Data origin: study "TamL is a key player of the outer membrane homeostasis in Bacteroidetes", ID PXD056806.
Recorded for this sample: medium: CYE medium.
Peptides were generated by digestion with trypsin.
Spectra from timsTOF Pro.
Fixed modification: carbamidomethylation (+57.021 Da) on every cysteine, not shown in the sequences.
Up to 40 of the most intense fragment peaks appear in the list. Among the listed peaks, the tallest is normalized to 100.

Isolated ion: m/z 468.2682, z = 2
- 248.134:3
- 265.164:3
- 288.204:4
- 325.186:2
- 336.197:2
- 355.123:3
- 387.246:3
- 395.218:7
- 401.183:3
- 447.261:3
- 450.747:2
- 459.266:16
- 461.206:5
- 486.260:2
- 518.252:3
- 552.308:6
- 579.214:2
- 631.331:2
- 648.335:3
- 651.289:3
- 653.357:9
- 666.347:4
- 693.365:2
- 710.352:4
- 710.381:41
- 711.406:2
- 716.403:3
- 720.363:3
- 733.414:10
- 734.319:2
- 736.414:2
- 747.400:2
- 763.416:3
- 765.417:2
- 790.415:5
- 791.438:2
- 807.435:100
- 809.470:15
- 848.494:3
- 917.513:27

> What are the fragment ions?
* 288.204 = y2 +IR
* 552.308 = y4 +YT
* 653.357 = y5 +T
* 710.381 = y6 +G
* 807.435 = y7 +P
* 648.335 = b6
* 693.365 = y6-NH3
* 790.415 = y7-NH3
* 395.218 = y7-H2O++
* 265.164 = b3-H2O
* 459.266 = prec-H2O++

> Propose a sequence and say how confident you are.
KPGTYTIR, probability 99%

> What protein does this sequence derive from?
Iron complex outermembrane recepter protein (SAMN05444388_11291, A0A1M5TY00), residues 69 to 76.

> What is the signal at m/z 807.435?
m/z 807.435, ion y7, the last 7 residues (PGTYTIR), charge 1+.